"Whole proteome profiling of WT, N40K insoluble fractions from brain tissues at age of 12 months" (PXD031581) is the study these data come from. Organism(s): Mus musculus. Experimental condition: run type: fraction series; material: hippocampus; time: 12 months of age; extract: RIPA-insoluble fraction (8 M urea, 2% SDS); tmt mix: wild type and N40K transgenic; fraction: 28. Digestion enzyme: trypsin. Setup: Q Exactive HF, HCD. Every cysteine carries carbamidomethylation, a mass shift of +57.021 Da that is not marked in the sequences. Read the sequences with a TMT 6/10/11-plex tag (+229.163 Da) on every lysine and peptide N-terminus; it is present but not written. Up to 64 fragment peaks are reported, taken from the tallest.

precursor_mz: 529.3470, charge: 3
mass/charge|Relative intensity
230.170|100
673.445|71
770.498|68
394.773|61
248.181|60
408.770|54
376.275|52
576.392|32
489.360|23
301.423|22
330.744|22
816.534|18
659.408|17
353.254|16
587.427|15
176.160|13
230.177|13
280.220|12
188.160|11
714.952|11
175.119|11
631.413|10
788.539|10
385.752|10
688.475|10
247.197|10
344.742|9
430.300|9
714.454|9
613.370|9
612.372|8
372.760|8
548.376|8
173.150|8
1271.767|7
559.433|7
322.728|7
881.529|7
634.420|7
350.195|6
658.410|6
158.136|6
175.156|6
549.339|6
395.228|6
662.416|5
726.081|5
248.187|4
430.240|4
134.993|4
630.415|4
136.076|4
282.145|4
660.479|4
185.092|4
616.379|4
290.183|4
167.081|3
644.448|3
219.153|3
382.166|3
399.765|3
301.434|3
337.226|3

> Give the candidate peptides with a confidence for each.
KTQPPSLK
Match probability: 99%

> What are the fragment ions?
tag ion = 230.17, y4 = 673.45, y5 = 770.50, b3^2 = 408.77, y1 = 376.28, y3 = 576.39, y2 = 489.36, b3 = 816.53, b1 = 587.43, a3 = 788.54, y5^2 = 385.75, b2 = 688.48, b2^2 = 344.74, a1 = 559.43, y6-17 = 881.53, b6^2 = 549.34, internal PPSL = 395.23, internal PPS = 282.15, a2 = 660.48, internal PS = 185.09, internal PS-18 = 167.08, b3-18^2 = 399.77, y4^2 = 337.23